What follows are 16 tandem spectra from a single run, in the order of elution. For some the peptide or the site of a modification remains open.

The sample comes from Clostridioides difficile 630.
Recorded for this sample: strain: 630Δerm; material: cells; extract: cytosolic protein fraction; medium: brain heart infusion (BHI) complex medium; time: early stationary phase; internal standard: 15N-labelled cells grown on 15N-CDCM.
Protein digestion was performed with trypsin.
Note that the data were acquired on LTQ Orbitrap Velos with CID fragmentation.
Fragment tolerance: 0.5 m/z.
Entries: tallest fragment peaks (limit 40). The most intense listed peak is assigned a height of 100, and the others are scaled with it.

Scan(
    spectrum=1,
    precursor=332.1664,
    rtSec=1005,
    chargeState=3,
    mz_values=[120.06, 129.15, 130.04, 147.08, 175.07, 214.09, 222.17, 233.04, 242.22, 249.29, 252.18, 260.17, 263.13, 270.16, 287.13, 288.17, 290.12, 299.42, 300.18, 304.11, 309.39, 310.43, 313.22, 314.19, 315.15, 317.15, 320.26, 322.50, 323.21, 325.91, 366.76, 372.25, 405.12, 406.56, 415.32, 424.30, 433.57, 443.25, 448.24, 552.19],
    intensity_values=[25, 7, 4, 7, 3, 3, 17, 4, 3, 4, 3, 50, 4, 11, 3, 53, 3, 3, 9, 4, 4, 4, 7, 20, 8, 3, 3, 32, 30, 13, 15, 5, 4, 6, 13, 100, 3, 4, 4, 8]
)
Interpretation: FN[Deamidated]SSDAPKK (98%)
Formula: C43H67N11O16; Protein match: Aldehyde-alcohol dehydrogenase (adhE1, Q184F6); Taxon: Clostridioides difficile
Peak identities: 424.30 = y8++ | 323.21 = y6++ | 120.06 = imm. F | 314.19 = y6-H2O++ | 222.17 = y4++ | 366.76 = y7++ | 415.32 = y8-H2O++ | 552.19 = b5 | 147.08 = y1 | 372.25 = y3 | 263.13 = b2 | 443.25 = y4

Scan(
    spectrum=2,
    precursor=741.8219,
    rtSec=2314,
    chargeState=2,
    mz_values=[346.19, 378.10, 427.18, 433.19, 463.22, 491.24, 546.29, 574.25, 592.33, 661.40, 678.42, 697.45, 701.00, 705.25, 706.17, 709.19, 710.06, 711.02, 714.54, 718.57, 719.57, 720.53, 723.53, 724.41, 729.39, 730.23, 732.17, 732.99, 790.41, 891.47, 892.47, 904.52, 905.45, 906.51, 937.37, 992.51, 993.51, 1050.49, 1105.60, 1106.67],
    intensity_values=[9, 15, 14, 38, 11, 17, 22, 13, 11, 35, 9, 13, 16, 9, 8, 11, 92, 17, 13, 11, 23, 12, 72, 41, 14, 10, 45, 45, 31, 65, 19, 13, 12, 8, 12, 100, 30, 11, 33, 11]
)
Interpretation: M[Oxidation]N[Deamidated]DITTEDISGNR (98%)
Formula: C57H95N17O27S; Protein match: Cell wall protein cwp22 (cwp22, Q183E7); Taxon: Clostridioides difficile
Peak identities: 992.51 = y9 | 891.47 = y8 | 732.99 = precursor-H2O++ | 433.19 = y4 | 661.40 = y6 | 1105.60 = y10 | 790.41 = y7 | 993.51 = y9 13C | 546.29 = y5 | 892.47 = y8 13C | 491.24 = b4 | 378.10 = b3 | 574.25 = b5-H2O | 937.37 = b8 | 1050.49 = b9 | 592.33 = b5 | 463.22 = a4 | 1106.67 = y10 13C | 346.19 = y3

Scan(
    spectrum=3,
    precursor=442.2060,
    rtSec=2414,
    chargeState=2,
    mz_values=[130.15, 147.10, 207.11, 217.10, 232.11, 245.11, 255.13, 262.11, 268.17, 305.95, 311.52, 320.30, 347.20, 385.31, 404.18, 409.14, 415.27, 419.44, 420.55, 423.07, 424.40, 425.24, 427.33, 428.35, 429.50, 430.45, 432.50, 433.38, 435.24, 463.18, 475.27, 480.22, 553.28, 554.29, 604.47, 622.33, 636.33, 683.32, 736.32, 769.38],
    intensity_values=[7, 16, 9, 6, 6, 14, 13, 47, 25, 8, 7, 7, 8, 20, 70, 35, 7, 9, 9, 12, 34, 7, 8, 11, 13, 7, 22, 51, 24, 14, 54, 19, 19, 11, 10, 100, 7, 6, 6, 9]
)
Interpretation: FNFAGN[Deamidated]GR (98%)
Formula: C39H54N12O12; Protein match: Dihydrolipoyl dehydrogenase (acoL, Q18CC1); Taxon: Clostridioides difficile
Peak identities: 622.33 = y6 | 404.18 = y4 | 475.27 = y5 | 433.38 = precursor-H2O++ | 262.11 = b2 | 409.14 = b3 | 480.22 = b4 | 245.11 = b2-NH3 | 463.18 = b4-NH3 | 347.20 = y3 | 311.52 = y6++ | 232.11 = y2 | 736.32 = y7

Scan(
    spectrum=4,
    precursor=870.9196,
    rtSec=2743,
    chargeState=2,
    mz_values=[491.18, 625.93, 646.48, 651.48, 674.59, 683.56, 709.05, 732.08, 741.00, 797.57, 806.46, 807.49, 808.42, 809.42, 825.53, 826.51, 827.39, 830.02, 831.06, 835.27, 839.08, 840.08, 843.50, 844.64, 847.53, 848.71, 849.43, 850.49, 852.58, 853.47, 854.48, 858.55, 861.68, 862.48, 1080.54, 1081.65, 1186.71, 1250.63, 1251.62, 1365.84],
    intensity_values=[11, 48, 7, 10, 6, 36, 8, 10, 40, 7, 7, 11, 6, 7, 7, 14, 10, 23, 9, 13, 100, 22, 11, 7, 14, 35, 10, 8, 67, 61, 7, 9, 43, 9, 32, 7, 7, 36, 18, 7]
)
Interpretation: FIDN[Deamidated]GIGM[Oxidation]TEEEIKK (85%); else none of these (15%)
Formula: C75H121N17O28S; Protein match: Heat shock protein 90 (Heat shock protein HtpG)(High temperature protein G) (htpG, Q18D10); Taxon: Clostridioides difficile
Peak identities: 625.93 = y11++ | 861.68 = precursor-H2O++ | 741.00 = y13++ | 1250.63 = y11 | 683.56 = y12++ | 1080.54 = y9 | 1251.62 = y11 13C | 847.53 = b8-H2O | 491.18 = b4 | 732.08 = y13-H2O++ | 858.55 = y7-H2O | 1365.84 = y12 | 646.48 = y5 | 1081.65 = y9 13C | 797.57 = y14++

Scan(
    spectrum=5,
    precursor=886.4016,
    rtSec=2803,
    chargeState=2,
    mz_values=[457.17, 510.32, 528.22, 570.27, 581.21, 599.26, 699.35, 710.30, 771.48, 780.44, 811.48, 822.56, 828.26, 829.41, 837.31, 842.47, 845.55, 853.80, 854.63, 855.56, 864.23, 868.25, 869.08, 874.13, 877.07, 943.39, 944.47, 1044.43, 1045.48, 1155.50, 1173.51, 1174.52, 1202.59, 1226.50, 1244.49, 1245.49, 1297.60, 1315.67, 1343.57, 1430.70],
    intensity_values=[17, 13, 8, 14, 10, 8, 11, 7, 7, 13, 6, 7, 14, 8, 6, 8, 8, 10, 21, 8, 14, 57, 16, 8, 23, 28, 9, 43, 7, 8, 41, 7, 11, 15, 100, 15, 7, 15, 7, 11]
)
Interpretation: LVESVAETDEELM[Dioxidation]M[Oxidation]K (90%)
Formula: C72H122N16O31S2; Protein match: Elongation factor G (fusA, Q18CF4); Taxon: Clostridioides difficile
Peak identities: 1244.49 = y10 | 1044.43 = y8 | 1173.51 = y9 | 943.39 = y7 | 457.17 = y3 | 1315.67 = b12 | 1245.49 = y10 13C | 1226.50 = y10-H2O | 570.27 = y4 | 828.26 = y6 | 510.32 = b5-H2O | 780.44 = y13++ | 1430.70 = y12 | 699.35 = y5 | 1202.59 = b11 | 581.21 = b6-H2O | 944.47 = b9 | 599.26 = b6 | 1155.50 = y9-H2O | 829.41 = b8 | 528.22 = b5 | 1343.57 = y11 | 710.30 = b7-H2O | 771.48 = y13-H2O++ | 1297.60 = b12-H2O | 811.48 = b8-H2O

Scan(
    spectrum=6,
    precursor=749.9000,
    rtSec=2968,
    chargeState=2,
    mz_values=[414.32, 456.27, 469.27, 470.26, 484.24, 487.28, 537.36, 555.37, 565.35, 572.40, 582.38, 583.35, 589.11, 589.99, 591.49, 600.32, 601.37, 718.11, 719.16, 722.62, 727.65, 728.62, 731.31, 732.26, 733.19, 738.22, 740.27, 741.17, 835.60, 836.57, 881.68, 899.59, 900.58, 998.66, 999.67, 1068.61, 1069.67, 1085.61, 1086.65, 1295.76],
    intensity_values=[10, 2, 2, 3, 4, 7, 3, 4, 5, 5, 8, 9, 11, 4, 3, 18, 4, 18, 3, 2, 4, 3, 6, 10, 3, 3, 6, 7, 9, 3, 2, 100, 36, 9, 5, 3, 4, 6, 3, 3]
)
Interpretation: LN[Deamidated]SNAVPM[Oxidation]QLPIGK (65%); else LNSN[Deamidated]AVPM[Oxidation]QLPIGK (25%)
The doubt is over which residue is modified.
Protein match: Elongation factor G (fusA, Q18CF4); Taxon: Clostridioides difficile
Peak identities for the leading candidate: 899.59 = y8 | 900.58 = y8 13C | 600.32 = b6 | 414.32 = y4 | 998.66 = y9 | 583.35 = b6-NH3 | 582.38 = b6-H2O | 1085.61 = b10 | 572.40 = a6 | 999.67 = y9 13C | 601.37 = b6 13C | 484.24 = b5-NH3 | 1069.67 = y10 | 1086.65 = b10 13C | 1068.61 = b10-NH3 | 1295.76 = b12

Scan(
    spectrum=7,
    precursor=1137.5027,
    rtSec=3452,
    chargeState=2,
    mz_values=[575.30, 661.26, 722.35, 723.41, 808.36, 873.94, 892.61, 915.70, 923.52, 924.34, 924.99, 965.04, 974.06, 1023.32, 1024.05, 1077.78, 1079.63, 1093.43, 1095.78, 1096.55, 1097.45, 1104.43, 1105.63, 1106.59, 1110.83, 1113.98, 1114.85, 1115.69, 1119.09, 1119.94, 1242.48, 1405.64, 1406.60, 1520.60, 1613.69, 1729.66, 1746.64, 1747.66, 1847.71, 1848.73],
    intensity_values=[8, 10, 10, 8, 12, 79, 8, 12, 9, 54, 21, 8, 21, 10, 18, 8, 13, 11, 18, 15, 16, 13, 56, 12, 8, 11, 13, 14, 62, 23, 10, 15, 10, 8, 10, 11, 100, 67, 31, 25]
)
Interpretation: VEVVTPEDYM[Dioxidation]GDVM[Oxidation]GDLNSR (90%)
Formula: C93H148N24O38S2; Protein match: Elongation factor G (fusA, Q18CF4); Taxon: Clostridioides difficile
Peak identities: 1746.64 = y15 | 873.94 = y15++ | 1747.66 = y15 13C | 924.34 = y16++ | 1847.71 = y16 | 1848.73 = y16 13C | 974.06 = y17++ | 1405.64 = y12 | 1079.63 = y10 | 808.36 = y7 | 1729.66 = y15-NH3 | 1406.60 = y12 13C | 1613.69 = b14 | 1023.32 = y18++ | 661.26 = y6 | 1242.48 = y11 | 965.04 = y17-H2O++ | 1520.60 = y13

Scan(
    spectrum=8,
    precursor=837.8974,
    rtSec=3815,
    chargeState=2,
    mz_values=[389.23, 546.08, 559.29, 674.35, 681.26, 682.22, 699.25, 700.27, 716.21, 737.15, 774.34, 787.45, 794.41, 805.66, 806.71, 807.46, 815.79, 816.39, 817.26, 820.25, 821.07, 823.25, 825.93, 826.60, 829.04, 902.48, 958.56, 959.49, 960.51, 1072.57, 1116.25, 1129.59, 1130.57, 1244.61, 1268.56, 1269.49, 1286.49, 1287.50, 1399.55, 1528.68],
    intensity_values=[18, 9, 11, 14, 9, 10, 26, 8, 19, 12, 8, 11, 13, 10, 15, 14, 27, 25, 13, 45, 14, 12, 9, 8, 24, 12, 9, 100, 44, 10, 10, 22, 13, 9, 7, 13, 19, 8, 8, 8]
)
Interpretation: DSNNDGIGDIN[Deamidated]GIIEK (99%)
Formula: C68H111N19O30; Protein match: Trehalose-6-phosphate hydrolase (treA, Q184S7); Taxon: Clostridioides difficile
Peak identities: 959.49 = y9 | 960.51 = y9 13C | 699.25 = b7-NH3 | 829.04 = precursor-H2O++ | 1129.59 = y11 | 1286.49 = b13 | 716.21 = b7 | 389.23 = y3 | 674.35 = y6 | 1130.57 = y11 13C | 1269.49 = b13-NH3 | 902.48 = y8 | 737.15 = y14++ | 559.29 = y5 | 787.45 = y7 | 1072.57 = y10 | 1244.61 = y12 | 546.08 = b5 | 1287.50 = b13 13C | 1399.55 = b14 | 700.27 = b7-NH3 13C | 1528.68 = b15 | 1268.56 = b13-H2O

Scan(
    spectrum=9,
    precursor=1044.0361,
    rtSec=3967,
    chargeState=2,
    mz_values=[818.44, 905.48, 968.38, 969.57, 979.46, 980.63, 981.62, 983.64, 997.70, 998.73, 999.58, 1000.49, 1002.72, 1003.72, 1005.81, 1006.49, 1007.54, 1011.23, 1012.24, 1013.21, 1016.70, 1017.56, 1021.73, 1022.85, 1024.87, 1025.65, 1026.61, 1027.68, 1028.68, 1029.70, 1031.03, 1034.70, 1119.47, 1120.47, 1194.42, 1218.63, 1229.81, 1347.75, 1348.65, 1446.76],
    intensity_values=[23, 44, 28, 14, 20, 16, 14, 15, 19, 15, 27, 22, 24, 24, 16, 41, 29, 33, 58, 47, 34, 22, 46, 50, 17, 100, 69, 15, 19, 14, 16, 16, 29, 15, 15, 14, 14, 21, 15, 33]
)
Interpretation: LQNGNIVEVLTSSNSNGPSR selected as M+1 (55%); else LQN[Deamidated]GNIVEVLTSSNSNGPSR (25%); else LQNGN[Deamidated]IVEVLTSSNSNGPSR (5%)
The 1 Da shift has two readings: isotope or deamidation.
Protein match: GTP diphosphokinase (relA, Q183H8); Taxon: Clostridioides difficile
Peak identities for the leading candidate: 905.48 = y9 | 1006.49 = y10 | 1446.76 = y14 | 1119.47 = y11 | 1007.54 = y10 13C | 818.44 = y8 | 1347.75 = y13 | 1034.70 = precursor-H2O++ | 1348.65 = y13 13C | 1120.47 = y11 13C | 1218.63 = y12

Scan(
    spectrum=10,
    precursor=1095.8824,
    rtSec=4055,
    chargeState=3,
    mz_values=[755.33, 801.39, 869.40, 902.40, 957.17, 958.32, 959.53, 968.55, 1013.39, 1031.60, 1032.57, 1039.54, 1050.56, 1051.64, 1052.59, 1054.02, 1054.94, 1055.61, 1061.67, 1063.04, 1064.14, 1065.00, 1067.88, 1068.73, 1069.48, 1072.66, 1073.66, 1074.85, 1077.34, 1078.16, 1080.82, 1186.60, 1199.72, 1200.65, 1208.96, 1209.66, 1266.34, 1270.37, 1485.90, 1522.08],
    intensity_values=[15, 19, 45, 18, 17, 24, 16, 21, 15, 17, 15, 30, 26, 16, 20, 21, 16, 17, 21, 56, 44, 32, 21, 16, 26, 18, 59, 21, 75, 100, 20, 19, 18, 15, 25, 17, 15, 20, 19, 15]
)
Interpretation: LVM[Oxidation]KPIDTQLDTELDNWAFAVNPDEVAPK (90%)
Formula: C147H229N35O48S; Protein match: Pyruvate:ferredoxin oxidoreductase (pfo, Q183B6); Taxon: Clostridioides difficile; Cleavage: one end was not made by the enzyme
Peak identities: 869.40 = y8 | 1039.54 = y10 | 1050.56 = b18++ | 1208.96 = b21++ | 968.55 = y9 | 1186.60 = y11 | 1522.08 = b27++ | 755.33 = y7 | 1266.34 = b22++

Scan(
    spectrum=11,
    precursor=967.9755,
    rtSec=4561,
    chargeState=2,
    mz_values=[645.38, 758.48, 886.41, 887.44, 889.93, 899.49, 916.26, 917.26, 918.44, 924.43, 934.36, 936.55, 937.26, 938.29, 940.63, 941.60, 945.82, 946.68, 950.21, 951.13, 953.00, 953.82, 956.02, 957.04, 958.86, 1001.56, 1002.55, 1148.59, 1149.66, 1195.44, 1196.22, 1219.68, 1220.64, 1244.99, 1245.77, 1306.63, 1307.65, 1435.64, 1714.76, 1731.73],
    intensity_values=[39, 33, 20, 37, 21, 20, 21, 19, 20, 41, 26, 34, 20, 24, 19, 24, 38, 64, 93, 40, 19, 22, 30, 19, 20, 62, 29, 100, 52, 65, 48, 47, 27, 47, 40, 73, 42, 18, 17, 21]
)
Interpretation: VGGN[Deamidated]GNESAFNELNTLLGK (85%); else VGGNGN[Deamidated]ESAFNELNTLLGK (15%)
The doubt is over which residue is modified.
Formula: C82H131N23O31; Protein match: Cell surface protein cwp84 (cwp84, Q183M1); Taxon: Clostridioides difficile
Peak identities for the leading candidate: 1148.59 = y10 | 1306.63 = y12 | 1001.56 = y9 | 1149.66 = y10 13C | 1219.68 = y11 | 1307.65 = y12 13C | 645.38 = y6 | 887.44 = y8 | 758.48 = y7 | 1002.55 = y9 13C | 1220.64 = y11 13C | 934.36 = b10 | 889.93 = y17++ | 916.26 = b10-H2O | 1731.73 = b17 | 918.44 = y18++ | 958.86 = precursor-H2O++ | 1435.64 = y13 | 1714.76 = b17-NH3

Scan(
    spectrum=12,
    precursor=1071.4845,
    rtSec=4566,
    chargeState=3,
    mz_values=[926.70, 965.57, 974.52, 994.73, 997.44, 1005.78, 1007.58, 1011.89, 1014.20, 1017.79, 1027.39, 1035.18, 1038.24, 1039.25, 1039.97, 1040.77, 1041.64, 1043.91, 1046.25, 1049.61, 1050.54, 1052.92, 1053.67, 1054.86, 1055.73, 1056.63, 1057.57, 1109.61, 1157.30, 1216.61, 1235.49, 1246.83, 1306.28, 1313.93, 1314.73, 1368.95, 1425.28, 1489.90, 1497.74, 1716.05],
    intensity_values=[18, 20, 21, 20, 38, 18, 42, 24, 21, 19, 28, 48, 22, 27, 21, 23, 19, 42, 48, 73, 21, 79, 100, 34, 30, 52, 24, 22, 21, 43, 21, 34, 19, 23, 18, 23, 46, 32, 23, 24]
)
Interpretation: EVENISDNDSQEEIIEELENYDEIESK (60%); else EVENISNNDSQEEIIEELENYDEIESK selected as M+1 (15%); else none of these (25%)
Different peptides fit this precursor.
Peak identities for the leading candidate: 1035.18 = b18-H2O++ | 1043.91 = b18++ | 997.44 = y8 | 1489.90 = b13 | 1716.05 = b15 | 1497.74 = y12 | 1368.95 = y11 | 1109.61 = y9-NH3

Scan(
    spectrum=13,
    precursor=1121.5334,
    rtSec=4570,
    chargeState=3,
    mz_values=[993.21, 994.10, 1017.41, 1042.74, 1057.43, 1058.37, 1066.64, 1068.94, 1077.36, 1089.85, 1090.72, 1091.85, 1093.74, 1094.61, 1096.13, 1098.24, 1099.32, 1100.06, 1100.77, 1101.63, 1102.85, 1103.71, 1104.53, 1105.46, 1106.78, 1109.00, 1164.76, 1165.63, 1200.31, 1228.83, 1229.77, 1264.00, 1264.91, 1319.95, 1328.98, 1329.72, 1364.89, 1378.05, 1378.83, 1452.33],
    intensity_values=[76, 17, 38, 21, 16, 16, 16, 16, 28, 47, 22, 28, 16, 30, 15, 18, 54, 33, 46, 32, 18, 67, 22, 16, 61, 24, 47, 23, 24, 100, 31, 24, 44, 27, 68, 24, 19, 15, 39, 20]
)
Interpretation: EAIMM[Dioxidation]VEAGADEVPDEVM[Oxidation]LDAILFAHQEIK (20%); else EAIM[Dioxidation]MVEAGADEVPDEVM[Oxidation]LDAILFAHQEIK (15%); else none of these (65%)
The doubt is over which residue is modified.
Peak identities for the leading candidate: 1228.83 = y22++ | 993.21 = y17++ | 1328.98 = y24++ | 1164.76 = y20++ | 1017.41 = y27+++ or b10-H2O | 1264.00 = y23++ | 1200.31 = y21++ | 1042.74 = y18++ | 1378.05 = y25++

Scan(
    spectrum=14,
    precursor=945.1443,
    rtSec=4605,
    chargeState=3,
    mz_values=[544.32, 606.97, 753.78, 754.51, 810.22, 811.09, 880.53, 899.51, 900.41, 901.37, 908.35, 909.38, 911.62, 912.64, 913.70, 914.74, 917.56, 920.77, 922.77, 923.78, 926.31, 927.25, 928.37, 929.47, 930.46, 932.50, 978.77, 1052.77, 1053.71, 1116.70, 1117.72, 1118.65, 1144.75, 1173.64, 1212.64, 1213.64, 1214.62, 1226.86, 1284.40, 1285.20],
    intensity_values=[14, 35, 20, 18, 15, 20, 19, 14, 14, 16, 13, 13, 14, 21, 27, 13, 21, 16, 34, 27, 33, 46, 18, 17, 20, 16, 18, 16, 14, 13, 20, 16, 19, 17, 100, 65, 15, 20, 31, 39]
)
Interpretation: EQGEDYKVELISDLPESEIISFYK selected as M+2 (50%); else none of these (50%)
Peak identities: 1212.64 = y10 | 1213.64 = y10 13C | 606.97 = y10++ | 753.78 = b13++ | 1144.75 = b20++ | 1173.64 = b10-H2O | 932.50 = b8-NH3 | 899.51 = y7 | 544.32 = y4

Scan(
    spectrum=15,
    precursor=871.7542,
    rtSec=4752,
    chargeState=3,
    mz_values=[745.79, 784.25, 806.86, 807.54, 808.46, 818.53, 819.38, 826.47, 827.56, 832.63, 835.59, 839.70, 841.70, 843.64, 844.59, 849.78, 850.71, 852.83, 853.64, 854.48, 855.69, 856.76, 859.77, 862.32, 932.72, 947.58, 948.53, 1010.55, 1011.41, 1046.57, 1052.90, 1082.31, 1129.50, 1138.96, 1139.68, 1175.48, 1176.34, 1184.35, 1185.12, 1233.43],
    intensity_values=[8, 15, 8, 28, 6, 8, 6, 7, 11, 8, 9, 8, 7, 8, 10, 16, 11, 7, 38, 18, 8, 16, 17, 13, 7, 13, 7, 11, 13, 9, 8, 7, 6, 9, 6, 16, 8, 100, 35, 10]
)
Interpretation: FDDTN[Deamidated]PLKEDVEYVESIKEDVK (55%); else none of these (45%)
Peak identities: 1184.35 = b20++ | 947.58 = y8 | 1010.55 = y17++ | 1046.57 = y9 | 818.53 = y7 | 841.70 = y14++ | 948.53 = y8 13C

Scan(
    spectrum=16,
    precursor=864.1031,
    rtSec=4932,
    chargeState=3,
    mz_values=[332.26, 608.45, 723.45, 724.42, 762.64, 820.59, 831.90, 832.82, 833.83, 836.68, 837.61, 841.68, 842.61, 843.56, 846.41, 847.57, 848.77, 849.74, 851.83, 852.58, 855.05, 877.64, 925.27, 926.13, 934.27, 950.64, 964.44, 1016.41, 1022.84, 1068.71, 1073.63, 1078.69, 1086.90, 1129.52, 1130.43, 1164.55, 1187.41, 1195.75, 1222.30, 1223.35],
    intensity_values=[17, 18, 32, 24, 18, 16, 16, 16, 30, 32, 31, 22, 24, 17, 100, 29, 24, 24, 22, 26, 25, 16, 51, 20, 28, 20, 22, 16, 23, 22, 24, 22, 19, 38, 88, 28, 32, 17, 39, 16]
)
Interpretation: YVLIAM[Oxidation]GSVTETIEETIDYLNAK selected as M+1 (70%); else none of these (30%)
Peak identities: 925.27 = b17-H2O++ | 1222.30 = b22++ | 1129.52 = b20++ | 723.45 = y6 | 836.68 = y7 | 1164.55 = y21++ | 934.27 = b17++ | 950.64 = b9 | 608.45 = y5 | 762.64 = b14++ | 1195.75 = y10 | 332.26 = y3 | 877.64 = b16++ | 820.59 = y14++